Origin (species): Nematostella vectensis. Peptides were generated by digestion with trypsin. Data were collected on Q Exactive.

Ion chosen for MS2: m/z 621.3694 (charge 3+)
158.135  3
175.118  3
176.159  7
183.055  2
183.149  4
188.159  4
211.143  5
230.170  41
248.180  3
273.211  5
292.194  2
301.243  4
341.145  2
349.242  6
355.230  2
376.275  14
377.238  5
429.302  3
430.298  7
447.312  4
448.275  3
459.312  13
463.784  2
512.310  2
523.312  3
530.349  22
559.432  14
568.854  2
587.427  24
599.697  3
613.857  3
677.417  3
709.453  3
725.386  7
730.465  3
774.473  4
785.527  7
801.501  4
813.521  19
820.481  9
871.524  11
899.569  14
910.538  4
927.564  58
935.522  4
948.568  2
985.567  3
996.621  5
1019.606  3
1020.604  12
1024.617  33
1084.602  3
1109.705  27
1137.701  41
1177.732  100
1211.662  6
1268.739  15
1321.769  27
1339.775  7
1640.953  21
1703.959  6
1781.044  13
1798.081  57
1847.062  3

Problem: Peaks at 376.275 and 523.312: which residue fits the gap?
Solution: Gap 147.037: methionine (M) with oxidation, residue mass 147.035.

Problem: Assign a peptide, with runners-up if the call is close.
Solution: {"[+229.1629]-K[+229.1629]PENPLMAM[+15.9949]K[+229.1629]": "99%"}

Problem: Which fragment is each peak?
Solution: tag ion (230.170); int PEN (341.145); y1 (376.275); y2-64 (459.312); y2 (523.312); y3-64 (530.349); a1 (559.432); b1 (587.427); y4 (725.386); y5-64 (774.473); a3 (785.527); b3 (813.521); y6-64 (871.524); a4 (899.569); b4-17 (910.538); b4 (927.564); y6 (935.522); y7-64 (985.567); a5 (996.621); b5 (1024.617); a6 (1109.705); b6 (1137.701); y9-64 (1211.662); b7 (1268.739); b8-18 (1321.769); b8 (1339.775)

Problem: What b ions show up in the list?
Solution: b1, b3, b4, b5, b6, b7 and b8.